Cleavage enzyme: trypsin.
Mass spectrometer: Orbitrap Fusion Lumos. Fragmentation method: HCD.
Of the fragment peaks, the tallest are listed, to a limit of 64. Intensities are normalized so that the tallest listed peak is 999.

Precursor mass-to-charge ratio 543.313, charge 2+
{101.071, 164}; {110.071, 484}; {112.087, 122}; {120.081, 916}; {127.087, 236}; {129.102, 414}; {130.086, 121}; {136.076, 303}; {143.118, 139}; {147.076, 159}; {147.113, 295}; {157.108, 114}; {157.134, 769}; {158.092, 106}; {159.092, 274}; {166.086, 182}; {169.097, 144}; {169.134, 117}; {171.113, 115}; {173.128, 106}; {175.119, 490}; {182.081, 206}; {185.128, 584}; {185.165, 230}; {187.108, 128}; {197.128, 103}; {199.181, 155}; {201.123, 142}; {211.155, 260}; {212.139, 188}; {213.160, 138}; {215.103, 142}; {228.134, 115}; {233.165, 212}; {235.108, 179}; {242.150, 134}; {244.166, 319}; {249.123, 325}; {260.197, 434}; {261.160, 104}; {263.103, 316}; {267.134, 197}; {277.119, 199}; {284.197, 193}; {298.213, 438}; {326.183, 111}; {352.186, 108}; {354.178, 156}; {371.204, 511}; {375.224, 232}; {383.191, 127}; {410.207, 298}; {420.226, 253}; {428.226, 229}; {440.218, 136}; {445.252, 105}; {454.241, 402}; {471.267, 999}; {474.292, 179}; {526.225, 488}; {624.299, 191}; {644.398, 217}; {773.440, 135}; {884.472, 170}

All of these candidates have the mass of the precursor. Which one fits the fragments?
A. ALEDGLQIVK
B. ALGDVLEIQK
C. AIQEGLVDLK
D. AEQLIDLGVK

C, that is, AIQEGLVDLK.

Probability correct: 0.99
Ions assigned:
mz,ion
147.113,y1
260.197,y2
375.224,y3
474.292,y4
644.398,y6
773.440,y7
185.128,b2
129.102,y1-H2O
130.086,y1-NH3
884.472,y8-NH3
157.134,a2
101.071,imm(Q)